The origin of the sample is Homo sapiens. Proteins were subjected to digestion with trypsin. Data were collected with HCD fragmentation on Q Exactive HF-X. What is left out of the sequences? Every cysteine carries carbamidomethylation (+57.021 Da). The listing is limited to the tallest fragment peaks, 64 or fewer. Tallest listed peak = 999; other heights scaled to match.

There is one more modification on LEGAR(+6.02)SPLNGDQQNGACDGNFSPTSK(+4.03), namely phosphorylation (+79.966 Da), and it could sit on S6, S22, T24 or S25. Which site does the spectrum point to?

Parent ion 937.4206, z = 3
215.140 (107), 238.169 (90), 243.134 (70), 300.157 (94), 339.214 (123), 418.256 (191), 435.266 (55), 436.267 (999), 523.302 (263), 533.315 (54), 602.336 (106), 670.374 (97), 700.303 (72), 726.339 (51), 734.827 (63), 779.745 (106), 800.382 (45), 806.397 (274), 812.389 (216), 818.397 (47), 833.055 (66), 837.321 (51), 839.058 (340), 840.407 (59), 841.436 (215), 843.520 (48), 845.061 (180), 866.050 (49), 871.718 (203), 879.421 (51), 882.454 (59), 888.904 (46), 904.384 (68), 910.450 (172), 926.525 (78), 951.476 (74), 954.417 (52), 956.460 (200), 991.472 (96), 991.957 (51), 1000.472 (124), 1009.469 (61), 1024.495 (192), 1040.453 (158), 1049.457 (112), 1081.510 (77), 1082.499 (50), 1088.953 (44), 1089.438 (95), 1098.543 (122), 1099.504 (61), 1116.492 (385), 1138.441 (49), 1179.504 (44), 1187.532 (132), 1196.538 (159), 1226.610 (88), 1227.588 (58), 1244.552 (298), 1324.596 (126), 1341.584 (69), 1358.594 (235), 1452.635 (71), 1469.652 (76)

y5 at 523.302, y10 at 1116.492 and y12 at 1244.552: consistent with S6, not with S22. Looking at y4 at 436.267, y10 at 1116.492 and y12 at 1244.552, the match is with S6, not with T24. Supporting ion data: y4 at 436.267, y10 at 1116.492 and y12 at 1244.552. Fit: S6, not S25. The site is S6, and the peptide is written LEGAR(+6.02)S(+79.97)PLNGDQQNGACDGNFSPTSK(+4.03).

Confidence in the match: 99%
Explained peaks:
* 238.169 = y2 +SK(+4.03)
* 339.214 = y3 +T
* 436.267 = y4 +P
* 523.302 = y5 +S
* 670.374 = y6 +F
* 841.436 = y8 +GN
* 956.460 = y9 +D
* 1116.492 = y10 +C
* 1187.532 = y11 +A
* 1244.552 = y12 +G
* 1358.594 = y13 +N
* 243.134 = b2 +LE
* 300.157 = b3 +G
* 533.315 = b5 +AR(+6.02)
* 700.303 = b6 +S(+79.97)
* 910.450 = b8 +PL
* 1024.495 = b9 +N
* 1081.510 = b10 +G
* 1196.538 = b11 +D
* 1324.596 = b12 +Q
* 418.256 = y4-H2O
* 1341.584 = y13-NH3
* 734.827 = y14-H2O²⁺
* 602.336 = b6-H3PO4
* 926.525 = b9-H3PO4
* 1179.504 = b11-NH3
* 1226.610 = b12-H3PO4
* 215.140 = a2
* 882.454 = a8